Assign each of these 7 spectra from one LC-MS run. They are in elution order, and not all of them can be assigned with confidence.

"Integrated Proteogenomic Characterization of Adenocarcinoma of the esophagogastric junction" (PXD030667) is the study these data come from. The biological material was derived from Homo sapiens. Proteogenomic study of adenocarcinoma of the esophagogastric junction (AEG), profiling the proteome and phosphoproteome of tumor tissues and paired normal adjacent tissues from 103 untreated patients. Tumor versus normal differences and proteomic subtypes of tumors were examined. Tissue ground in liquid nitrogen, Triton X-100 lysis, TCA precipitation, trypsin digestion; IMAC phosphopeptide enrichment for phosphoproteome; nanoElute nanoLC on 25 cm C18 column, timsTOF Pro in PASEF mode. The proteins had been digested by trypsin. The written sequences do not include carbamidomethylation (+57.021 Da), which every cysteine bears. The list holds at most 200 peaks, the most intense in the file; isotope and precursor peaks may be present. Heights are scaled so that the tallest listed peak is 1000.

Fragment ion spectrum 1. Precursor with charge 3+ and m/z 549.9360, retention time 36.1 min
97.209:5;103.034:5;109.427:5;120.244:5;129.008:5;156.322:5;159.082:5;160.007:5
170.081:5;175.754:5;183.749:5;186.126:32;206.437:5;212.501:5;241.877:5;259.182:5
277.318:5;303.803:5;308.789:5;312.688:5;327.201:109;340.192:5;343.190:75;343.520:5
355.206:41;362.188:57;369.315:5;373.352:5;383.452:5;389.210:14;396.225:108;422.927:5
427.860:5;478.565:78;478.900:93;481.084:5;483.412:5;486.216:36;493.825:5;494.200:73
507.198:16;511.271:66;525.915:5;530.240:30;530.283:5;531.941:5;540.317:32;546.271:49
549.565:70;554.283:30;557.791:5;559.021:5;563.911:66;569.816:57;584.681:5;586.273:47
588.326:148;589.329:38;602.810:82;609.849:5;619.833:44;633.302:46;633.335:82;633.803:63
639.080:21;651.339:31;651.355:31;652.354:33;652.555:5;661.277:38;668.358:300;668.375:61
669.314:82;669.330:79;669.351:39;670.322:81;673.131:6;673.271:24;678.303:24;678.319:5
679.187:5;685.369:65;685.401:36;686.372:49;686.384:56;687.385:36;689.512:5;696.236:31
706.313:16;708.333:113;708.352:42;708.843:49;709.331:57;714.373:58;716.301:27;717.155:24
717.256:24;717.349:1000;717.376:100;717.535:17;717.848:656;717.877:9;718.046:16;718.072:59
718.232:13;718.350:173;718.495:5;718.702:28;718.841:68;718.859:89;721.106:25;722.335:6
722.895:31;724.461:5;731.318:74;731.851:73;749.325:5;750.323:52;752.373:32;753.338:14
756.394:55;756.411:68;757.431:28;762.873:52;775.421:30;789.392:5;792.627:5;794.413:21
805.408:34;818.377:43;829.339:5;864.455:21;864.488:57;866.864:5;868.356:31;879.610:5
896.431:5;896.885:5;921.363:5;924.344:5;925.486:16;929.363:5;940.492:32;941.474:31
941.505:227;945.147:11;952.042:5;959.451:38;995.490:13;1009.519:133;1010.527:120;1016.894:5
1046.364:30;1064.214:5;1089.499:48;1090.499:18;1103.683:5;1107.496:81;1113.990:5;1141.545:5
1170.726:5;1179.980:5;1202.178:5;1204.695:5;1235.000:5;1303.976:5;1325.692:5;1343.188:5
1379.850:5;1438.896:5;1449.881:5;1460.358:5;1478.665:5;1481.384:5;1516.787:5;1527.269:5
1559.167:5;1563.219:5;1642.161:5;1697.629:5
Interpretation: NVPTKS(+79.97)PSAPINWR picked at isotope +1 [medium, 80%]; or NVPTKSPS(+79.97)APINWR picked at isotope +1 [very low, 5%]
These differ only in where the modification sits.
Annotation (best match): 186.13 [a2], 327.20 [internal PTK], 343.19 [y5++], 396.23 [internal APIN], 478.57 [y12+++], 478.90 [y12+++ isotope], 494.20 [internal PTKS(+79.97)], 530.24 [b10++], 540.32 [b5], 588.33 [y4], 589.33 [y4 isotope], 619.83 [y11-H3PO4++], 668.36 [y5-NH3], 685.37 [y5], 686.37 [y5 isotope], 708.35 [y12-H2O++], 717.35 [y12++], 717.85 [y12++ isotope], 756.41 [y6], 864.46 [b9-H3PO4], 940.49 [y8], 1009.52 [y9-H3PO4], 1010.53 [y9-H3PO4 isotope], 1089.50 [y9-H2O], 1090.50 [y9-H2O isotope], 1107.50 [y9]

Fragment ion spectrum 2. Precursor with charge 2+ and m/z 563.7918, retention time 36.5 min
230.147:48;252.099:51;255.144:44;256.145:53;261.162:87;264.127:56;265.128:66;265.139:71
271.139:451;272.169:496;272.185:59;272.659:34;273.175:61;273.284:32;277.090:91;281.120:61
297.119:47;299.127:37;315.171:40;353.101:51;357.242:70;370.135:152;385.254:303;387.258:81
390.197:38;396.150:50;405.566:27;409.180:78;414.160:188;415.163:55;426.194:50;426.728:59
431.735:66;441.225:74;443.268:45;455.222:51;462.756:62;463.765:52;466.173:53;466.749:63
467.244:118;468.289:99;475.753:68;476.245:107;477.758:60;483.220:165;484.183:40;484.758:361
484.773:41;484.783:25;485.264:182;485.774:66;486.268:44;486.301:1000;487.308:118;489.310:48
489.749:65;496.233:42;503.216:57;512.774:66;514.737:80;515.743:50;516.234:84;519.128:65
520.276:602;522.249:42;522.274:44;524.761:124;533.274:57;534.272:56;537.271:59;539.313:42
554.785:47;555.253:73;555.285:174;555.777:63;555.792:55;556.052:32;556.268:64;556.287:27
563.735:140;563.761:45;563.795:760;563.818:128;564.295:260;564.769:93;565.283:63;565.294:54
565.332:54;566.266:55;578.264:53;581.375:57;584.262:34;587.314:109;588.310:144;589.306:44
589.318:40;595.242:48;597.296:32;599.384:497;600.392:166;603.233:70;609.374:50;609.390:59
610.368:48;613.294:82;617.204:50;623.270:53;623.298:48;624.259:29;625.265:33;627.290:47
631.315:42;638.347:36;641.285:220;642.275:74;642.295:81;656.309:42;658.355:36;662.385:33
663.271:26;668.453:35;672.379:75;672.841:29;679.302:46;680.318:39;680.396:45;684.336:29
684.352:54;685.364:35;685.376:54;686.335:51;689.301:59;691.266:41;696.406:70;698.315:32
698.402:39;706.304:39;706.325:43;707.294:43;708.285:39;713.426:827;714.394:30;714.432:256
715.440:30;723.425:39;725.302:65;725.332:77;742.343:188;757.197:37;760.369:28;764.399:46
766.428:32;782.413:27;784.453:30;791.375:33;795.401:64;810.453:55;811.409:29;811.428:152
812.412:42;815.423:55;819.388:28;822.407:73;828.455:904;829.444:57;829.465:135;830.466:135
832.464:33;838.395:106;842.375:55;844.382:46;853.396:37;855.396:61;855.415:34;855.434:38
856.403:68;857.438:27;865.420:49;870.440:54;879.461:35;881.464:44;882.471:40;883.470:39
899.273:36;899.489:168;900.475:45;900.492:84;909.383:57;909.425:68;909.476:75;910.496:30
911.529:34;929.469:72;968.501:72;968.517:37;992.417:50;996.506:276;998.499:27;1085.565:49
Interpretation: SAS(-18.01)ADNLTLPR [medium, 80%]; or S(-18.01)ASADNLTLPR [very low, 5%]
These differ only in where the modification sits.
Annotation (best match): 255.14 [y2-NH3], 272.17 [y2], 273.18 [y2 isotope], 281.12 [b4-H2O], 370.14 [internal S(-18.01)ADN], 385.25 [y3], 396.15 [b5-H2O], 414.16 [b5], 415.16 [b5 isotope], 468.29 [y4-H2O], 475.75 [y9-H2O++], 476.25 [y9-NH3++], 484.76 [y9++], 485.26 [y9++ isotope], 486.30 [y4], 487.31 [y4 isotope], 520.28 [y10++], 554.79 [precursor-H2O++], 555.29 [precursor-NH3++], 563.80 [precursor++], 564.30 [precursor++ isotope], 581.38 [y5-H2O], 599.38 [y5], 600.39 [y5 isotope], 613.29 [a7], 623.27 [b7-H2O], 624.26 [b7-NH3], 641.29 [b7], 696.41 [y6-NH3], 713.43 [y6], 714.43 [y6 isotope], 715.44 [y6 2nd isotope], 725.30 [b8-NH3], 811.43 [y7-NH3], 828.46 [y7], 829.47 [y7 isotope], 830.47 [y7 2nd isotope], 838.40 [b9-NH3], 855.42 [b9], 899.49 [y8], 900.49 [y8 isotope], 968.52 [y9]

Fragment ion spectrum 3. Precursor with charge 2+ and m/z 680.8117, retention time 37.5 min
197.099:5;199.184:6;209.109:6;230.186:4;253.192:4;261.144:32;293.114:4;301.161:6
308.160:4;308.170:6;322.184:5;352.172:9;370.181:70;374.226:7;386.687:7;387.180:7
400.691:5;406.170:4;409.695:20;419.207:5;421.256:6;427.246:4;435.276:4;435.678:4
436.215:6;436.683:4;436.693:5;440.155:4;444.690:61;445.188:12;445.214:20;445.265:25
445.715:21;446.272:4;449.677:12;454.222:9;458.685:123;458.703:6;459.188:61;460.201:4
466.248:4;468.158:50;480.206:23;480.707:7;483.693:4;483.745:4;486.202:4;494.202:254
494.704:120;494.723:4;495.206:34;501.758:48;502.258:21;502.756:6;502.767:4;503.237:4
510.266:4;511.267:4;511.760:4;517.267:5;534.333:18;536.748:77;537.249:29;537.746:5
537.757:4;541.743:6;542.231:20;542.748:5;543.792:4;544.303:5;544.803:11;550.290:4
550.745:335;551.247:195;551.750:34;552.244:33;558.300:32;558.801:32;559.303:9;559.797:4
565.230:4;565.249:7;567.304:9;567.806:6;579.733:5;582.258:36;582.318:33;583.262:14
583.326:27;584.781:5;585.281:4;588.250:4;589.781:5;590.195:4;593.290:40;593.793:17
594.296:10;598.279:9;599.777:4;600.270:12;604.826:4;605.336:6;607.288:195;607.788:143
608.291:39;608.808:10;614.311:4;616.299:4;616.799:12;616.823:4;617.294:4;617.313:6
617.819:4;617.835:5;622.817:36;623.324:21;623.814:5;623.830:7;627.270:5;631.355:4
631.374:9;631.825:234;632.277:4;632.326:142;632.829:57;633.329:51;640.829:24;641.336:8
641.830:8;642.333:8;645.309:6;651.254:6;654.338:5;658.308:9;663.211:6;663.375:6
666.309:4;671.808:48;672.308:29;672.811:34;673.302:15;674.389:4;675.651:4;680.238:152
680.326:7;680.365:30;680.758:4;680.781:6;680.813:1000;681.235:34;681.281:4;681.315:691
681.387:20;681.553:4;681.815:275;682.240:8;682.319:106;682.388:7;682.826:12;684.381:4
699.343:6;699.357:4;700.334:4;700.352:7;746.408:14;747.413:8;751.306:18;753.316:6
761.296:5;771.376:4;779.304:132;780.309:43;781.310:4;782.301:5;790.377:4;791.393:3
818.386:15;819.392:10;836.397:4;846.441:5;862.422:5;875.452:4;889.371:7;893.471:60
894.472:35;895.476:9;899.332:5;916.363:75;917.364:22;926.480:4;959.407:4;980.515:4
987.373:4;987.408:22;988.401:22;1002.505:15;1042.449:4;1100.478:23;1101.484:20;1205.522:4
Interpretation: RGSS(+79.97)PDVHALLE [high, 98%]
Annotation: 197.10 [b2-NH3], 261.14 [y2], 301.16 [b3], 308.17 [internal VHA], 322.18 [internal HAL], 370.18 [b4-H3PO4], 374.23 [y3], 409.70 [b8-H3PO4++], 421.26 [internal VHAL], 427.25 [y4-H2O], 445.21 [b9-H3PO4++], 445.27 [y4], 445.72 [b9-H3PO4++ isotope], 446.27 [y4 isotope], 449.68 [b8-H2O++], 458.69 [b8++], 459.19 [b8++ isotope], 468.16 [b4], 494.20 [b9++], 494.70 [b9++ isotope], 495.21 [b9++ 2nd isotope], 501.76 [b10-H3PO4++], 502.26 [b10-H3PO4++ isotope], 502.76 [b10-H3PO4++ 2nd isotope], 541.74 [b10-H2O++], 542.23 [b10-NH3++], 550.75 [b10++], 551.25 [b10++ isotope], 551.75 [b10++ 2nd isotope], 558.30 [b11-H3PO4++], 558.80 [b11-H3PO4++ isotope], 559.30 [b11-H3PO4++ 2nd isotope], 565.25 [y10-H2O++], 582.26 [b6-H3PO4], 582.32 [y5], 583.26 [b6-H3PO4 isotope], 598.28 [b11-H2O++], 607.29 [b11++], 607.79 [b11++ isotope], 608.29 [b11++ 2nd isotope], 631.83 [precursor-H3PO4++], 632.33 [precursor-H3PO4++ isotope], 632.83 [precursor-H3PO4++ 2nd isotope], 633.33 [internal PDVHAL], 663.21 [b6-NH3], 663.38 [y6-H2O], 671.81 [precursor-H2O++], 672.31 [precursor-H2O++ isotope], 672.81 [precursor-H2O++ 2nd isotope], 680.81 [precursor++], 681.32 [precursor++ isotope], 681.82 [precursor++ 2nd isotope], 682.32 [precursor++ 3rd isotope], 751.31 [a7], 761.30 [b7-H2O], 779.30 [b7], 780.31 [b7 isotope], 781.31 [b7 2nd isotope], 818.39 [b8-H3PO4], 819.39 [b8-H3PO4 isotope], 875.45 [y8-H2O], 893.47 [y8], 894.47 [y8 isotope], 895.48 [y8 2nd isotope], 899.33 [b8-NH3], 916.36 [b8], 917.36 [b8 isotope], 959.41 [a9], 987.41 [b9], 1002.51 [b10-H3PO4], 1042.45 [y9-H2O], 1100.48 [b10], 1101.48 [b10 isotope]

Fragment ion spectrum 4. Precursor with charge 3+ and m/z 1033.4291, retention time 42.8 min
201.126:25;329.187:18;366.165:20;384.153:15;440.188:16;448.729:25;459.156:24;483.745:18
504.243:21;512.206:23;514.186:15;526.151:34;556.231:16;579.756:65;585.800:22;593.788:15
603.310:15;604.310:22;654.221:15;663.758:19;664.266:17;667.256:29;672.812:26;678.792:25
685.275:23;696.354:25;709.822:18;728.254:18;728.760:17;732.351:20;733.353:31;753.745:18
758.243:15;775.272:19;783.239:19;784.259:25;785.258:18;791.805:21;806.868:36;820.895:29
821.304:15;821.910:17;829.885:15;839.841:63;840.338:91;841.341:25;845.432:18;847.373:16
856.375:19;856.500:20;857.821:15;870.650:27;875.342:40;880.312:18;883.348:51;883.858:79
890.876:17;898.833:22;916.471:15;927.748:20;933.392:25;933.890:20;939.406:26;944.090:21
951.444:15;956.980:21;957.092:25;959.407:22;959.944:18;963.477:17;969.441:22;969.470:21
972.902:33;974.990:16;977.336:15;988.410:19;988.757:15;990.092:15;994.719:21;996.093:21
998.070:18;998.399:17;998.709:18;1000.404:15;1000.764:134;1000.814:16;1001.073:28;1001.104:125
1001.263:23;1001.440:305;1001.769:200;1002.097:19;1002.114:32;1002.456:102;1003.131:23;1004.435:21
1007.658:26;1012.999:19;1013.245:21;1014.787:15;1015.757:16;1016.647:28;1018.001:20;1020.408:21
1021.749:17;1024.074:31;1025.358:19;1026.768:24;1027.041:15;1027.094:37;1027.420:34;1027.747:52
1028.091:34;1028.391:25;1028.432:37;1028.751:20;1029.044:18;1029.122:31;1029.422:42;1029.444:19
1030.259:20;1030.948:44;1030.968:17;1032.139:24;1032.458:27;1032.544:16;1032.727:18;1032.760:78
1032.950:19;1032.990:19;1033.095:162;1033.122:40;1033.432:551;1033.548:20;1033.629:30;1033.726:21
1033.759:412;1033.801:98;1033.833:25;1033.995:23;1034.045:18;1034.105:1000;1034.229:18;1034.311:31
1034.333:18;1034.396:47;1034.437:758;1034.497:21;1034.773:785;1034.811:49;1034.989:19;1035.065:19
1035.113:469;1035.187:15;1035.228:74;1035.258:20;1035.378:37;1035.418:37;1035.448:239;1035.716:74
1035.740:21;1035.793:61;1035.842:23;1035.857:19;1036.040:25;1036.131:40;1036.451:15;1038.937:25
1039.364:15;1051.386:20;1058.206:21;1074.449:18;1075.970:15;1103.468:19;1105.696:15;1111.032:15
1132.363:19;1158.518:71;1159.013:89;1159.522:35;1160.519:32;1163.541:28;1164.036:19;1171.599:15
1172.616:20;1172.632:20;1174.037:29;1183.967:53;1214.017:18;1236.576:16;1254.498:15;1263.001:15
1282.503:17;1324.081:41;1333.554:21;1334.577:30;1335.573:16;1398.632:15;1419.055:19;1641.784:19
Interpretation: T(+79.97)SADAQEPASPVVSPQQS(+79.97)PPTS(+79.97)PHTWR [low, 40%]; or TS(+79.97)ADAQEPASPVVSPQQS(+79.97)PPTS(+79.97)PHTWR [very low, 35%]
These differ only in where the modification sits.
Annotation (best match): 526.15 [b5], 556.23 [b6-H3PO4], 579.76 [y9++], 654.22 [b6], 685.28 [b7-H3PO4], 696.35 [y5], 783.24 [b7], 839.84 [y13++], 840.34 [y13++ isotope], 880.31 [b8], 883.35 [y14++], 883.86 [y14++ isotope], 963.48 [y8-H3PO4], 1000.76 [precursor-H3PO4+++], 1001.10 [precursor-H3PO4+++ isotope], 1001.44 [precursor-H3PO4+++ 2nd isotope], 1001.77 [precursor-H3PO4+++ 3rd isotope], 1030.95 [y17++], 1074.45 [y18++], 1158.52 [y9], 1159.52 [y9 isotope], 1160.52 [y9 2nd isotope], 1174.04 [y21-H3PO4++], 1214.02 [y21-H2O++], 1333.55 [b13]

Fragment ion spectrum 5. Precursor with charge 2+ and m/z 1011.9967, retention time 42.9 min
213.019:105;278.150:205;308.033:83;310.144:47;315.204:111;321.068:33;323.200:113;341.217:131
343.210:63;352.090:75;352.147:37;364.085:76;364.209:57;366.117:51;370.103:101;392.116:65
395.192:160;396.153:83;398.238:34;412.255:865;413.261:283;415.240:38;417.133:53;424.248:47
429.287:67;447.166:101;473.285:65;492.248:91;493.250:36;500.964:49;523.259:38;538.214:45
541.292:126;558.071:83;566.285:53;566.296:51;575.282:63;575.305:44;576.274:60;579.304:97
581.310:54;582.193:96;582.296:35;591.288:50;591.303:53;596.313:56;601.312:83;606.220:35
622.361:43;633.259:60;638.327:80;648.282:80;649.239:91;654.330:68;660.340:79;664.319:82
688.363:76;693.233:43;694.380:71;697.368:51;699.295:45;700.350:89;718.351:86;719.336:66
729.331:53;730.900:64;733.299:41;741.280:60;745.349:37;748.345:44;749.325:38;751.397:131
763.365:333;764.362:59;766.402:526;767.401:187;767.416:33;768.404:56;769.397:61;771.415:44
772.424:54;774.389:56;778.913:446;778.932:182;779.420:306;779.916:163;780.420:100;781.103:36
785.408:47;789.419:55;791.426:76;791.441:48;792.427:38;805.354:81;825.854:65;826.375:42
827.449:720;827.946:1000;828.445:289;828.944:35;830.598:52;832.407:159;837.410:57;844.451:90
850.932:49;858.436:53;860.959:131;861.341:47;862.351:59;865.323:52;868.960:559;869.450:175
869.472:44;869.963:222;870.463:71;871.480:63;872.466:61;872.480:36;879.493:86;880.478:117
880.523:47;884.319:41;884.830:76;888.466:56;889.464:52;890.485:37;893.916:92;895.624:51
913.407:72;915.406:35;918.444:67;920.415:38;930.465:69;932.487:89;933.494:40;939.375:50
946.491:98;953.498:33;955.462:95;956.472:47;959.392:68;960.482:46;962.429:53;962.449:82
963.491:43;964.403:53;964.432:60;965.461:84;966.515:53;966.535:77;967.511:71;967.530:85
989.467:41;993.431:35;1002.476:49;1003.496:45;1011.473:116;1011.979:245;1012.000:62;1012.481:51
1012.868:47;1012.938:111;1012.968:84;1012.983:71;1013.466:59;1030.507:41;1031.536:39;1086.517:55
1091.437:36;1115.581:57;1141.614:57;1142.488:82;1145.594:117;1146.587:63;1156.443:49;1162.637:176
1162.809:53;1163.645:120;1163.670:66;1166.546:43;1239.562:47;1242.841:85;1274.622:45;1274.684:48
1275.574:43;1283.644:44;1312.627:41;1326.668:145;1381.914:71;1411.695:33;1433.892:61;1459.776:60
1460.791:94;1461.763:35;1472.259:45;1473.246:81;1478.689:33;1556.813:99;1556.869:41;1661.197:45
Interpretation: S(+79.97)TTPPPAEPVSLPQEPPKA [medium, 80%]; or STT(+79.97)PPPAEPVSLPQEPPKA [very low, 15%]
These differ only in where the modification sits.
Annotation (best match): 315.20 [y3], 352.09 [b3-H2O], 370.10 [b3], 395.19 [internal PPAE], 412.26 [y4], 413.26 [y4 isotope], 492.25 [internal PPPAE], 493.25 [internal PPPAE isotope], 541.29 [y5], 763.37 [b8-H3PO4], 764.36 [b8-H3PO4 isotope], 766.40 [y7], 767.40 [y7 isotope], 768.40 [y7 2nd isotope], 778.91 [y15++], 779.42 [y15++ isotope], 779.92 [y15++ 2nd isotope], 780.42 [y15++ 3rd isotope], 827.45 [y16++], 827.95 [y16++ isotope], 828.45 [y16++ 2nd isotope], 828.94 [y16++ 3rd isotope], 861.34 [b8], 868.96 [y17-H2O++], 869.45 [y17-NH3++], 879.49 [y8], 966.54 [y9], 967.53 [y9 isotope], 1003.50 [precursor-NH3++], 1162.64 [y11], 1163.65 [y11 isotope], 1239.56 [b12-H2O], 1274.68 [y12-NH3], 1459.78 [y14], 1460.79 [y14 isotope], 1556.81 [y15]

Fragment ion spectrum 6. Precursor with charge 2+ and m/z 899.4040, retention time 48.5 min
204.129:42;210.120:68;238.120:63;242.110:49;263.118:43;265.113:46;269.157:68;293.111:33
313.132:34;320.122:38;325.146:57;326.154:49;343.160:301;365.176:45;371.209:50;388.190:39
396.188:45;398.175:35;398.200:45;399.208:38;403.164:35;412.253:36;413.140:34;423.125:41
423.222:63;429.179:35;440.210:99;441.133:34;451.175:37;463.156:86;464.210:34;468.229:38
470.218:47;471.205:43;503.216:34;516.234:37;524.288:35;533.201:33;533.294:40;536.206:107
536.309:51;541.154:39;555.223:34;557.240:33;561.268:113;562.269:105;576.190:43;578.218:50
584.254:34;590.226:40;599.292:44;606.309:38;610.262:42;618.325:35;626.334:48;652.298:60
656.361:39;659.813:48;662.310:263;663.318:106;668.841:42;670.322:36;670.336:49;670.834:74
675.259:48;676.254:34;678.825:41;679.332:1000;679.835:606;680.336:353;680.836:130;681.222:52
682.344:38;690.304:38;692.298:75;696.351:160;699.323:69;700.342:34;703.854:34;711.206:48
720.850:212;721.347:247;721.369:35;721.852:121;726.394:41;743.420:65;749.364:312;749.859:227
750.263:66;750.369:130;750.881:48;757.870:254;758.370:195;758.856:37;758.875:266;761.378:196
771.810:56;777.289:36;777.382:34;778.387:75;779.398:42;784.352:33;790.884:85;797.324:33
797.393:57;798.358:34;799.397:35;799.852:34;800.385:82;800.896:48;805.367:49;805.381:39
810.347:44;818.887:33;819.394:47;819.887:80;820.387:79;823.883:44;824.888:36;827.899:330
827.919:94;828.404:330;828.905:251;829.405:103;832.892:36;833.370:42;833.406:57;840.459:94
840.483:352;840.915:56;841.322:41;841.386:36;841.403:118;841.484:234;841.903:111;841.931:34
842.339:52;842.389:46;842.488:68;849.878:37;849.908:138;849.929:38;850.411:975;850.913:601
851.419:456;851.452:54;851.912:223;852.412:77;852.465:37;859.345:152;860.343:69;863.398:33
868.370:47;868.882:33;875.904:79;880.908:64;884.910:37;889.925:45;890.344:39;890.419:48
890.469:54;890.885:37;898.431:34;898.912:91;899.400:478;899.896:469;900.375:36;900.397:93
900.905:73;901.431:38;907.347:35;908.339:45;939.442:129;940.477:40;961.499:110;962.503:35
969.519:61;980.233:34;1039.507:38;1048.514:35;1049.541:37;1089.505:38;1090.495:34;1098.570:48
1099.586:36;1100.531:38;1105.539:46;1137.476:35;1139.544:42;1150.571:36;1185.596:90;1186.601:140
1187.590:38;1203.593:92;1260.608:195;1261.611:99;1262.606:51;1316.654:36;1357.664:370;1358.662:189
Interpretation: TTGT(+79.97)PPDSSLVTYELH [medium, 75%]; or T(+79.97)TGTPPDSSLVTYELH [very low, 20%]
These differ only in where the modification sits.
Annotation (best match): 242.11 [b3-H2O], 269.16 [y2], 293.11 [internal YE], 343.16 [b4-H3PO4], 398.20 [y3], 413.14 [a4], 423.13 [b4-H2O], 440.21 [b5-H3PO4], 441.13 [b4], 561.27 [y4], 652.30 [b7-H3PO4], 662.31 [y5], 663.32 [y5 isotope], 670.34 [y12-H2O++], 670.83 [y12-H2O++ isotope], 679.33 [y12++], 679.84 [y12++ isotope], 680.34 [y12++ 2nd isotope], 680.84 [y12++ 3rd isotope], 720.85 [y13-H3PO4++], 721.35 [y13-H3PO4++ isotope], 721.85 [y13-H3PO4++ 2nd isotope], 749.36 [y14-H3PO4++], 749.86 [y14-H3PO4++ isotope], 750.26 [b7], 761.38 [y6], 798.36 [y14++], 850.41 [precursor-H3PO4++], 850.91 [precursor-H3PO4++ isotope], 851.42 [precursor-H3PO4++ 2nd isotope], 890.89 [precursor-NH3++], 899.40 [precursor++], 899.90 [precursor++ isotope], 900.40 [precursor++ 2nd isotope], 900.91 [precursor++ 3rd isotope], 939.44 [b10-H3PO4], 961.50 [y8], 962.50 [y8 isotope], 1048.51 [y9], 1139.54 [b12-H3PO4], 1260.61 [y11], 1261.61 [y11 isotope], 1262.61 [y11 2nd isotope], 1357.66 [y12], 1358.66 [y12 isotope]

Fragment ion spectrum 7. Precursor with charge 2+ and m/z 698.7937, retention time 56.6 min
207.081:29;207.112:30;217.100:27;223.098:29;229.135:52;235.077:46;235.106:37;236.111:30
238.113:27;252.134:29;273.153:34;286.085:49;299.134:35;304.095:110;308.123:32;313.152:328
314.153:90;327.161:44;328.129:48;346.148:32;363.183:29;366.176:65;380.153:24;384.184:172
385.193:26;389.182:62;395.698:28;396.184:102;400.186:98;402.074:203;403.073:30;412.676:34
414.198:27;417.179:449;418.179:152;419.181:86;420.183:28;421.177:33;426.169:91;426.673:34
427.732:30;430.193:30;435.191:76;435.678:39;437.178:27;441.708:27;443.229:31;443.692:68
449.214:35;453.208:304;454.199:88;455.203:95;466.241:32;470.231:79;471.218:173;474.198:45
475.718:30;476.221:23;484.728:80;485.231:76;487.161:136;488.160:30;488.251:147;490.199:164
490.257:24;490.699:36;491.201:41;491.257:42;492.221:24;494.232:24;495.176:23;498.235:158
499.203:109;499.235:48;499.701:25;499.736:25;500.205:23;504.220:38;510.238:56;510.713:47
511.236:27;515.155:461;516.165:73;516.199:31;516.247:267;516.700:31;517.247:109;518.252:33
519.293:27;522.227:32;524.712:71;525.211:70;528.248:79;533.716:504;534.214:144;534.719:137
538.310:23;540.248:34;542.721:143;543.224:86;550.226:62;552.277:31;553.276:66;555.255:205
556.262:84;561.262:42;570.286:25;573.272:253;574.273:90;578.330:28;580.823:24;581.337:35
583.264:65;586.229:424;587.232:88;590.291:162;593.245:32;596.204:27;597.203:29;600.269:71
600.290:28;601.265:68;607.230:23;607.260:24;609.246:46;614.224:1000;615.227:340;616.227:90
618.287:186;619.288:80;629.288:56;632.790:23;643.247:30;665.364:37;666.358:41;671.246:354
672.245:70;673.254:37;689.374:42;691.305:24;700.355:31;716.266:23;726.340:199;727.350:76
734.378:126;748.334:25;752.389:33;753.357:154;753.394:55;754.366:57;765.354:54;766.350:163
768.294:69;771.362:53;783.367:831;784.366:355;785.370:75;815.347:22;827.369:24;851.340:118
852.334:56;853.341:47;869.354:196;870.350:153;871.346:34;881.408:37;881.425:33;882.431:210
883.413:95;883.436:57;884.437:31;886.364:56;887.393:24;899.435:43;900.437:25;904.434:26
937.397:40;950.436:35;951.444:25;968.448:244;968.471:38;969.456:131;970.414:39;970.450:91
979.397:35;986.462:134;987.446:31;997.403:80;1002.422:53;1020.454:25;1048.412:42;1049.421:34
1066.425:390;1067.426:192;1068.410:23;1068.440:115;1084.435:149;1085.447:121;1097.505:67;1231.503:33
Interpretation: M(+15.99)SS(+79.97)LVGPTQSFF [medium, 80%]; or M(+15.99)S(+79.97)SLVGPTQSFF [very low, 20%]
These differ only in where the modification sits.
Annotation (best match): 207.08 [a2], 207.11 [internal SF-CO], 235.08 [b2], 235.11 [internal SF], 304.10 [b3-H3PO4], 313.15 [y2], 314.15 [y2 isotope], 384.18 [internal GPTQ], 400.19 [y3], 402.07 [b3], 414.20 [internal PTQS], 417.18 [b4-H3PO4], 418.18 [b4-H3PO4 isotope], 419.18 [b4-H3PO4 2nd isotope], 420.18 [b4-H3PO4 3rd isotope], 437.18 [internal S(+79.97)LVG], 487.16 [a4], 488.16 [a4 isotope], 510.24 [y4-H2O], 511.24 [y4-H2O isotope], 515.16 [b4], 516.25 [b5-H3PO4], 517.25 [b5-H3PO4 isotope], 518.25 [b5-H3PO4 2nd isotope], 528.25 [y4], 550.23 [b5-CH4SO], 561.26 [internal PTQSF], 573.27 [b6-H3PO4], 574.27 [b6-H3PO4 isotope], 586.23 [a5], 587.23 [a5 isotope], 596.20 [b5-H2O], 614.22 [b5], 615.23 [b5 isotope], 616.23 [b5 2nd isotope], 629.29 [y5], 643.25 [a6], 671.25 [b6], 672.25 [b6 isotope], 673.25 [b6 2nd isotope], 726.34 [y6], 727.35 [y6 isotope], 765.35 [y7-H2O], 766.35 [y7-NH3], 768.29 [b7], 771.36 [b8-H3PO4], 783.37 [y7], 784.37 [y7 isotope], 785.37 [y7 2nd isotope], 851.34 [b8-H2O], 869.35 [b8], 870.35 [b8 isotope], 871.35 [b8 2nd isotope], 882.43 [y8], 883.44 [y8 isotope], 884.44 [y8 2nd isotope], 899.44 [b9-H3PO4], 900.44 [b9-H3PO4 isotope], 979.40 [b9-H2O], 986.46 [b10-H3PO4], 997.40 [b9], 1066.43 [b10-H2O], 1067.43 [b10-H2O isotope], 1084.44 [b10], 1085.45 [b10 isotope], 1231.50 [b11]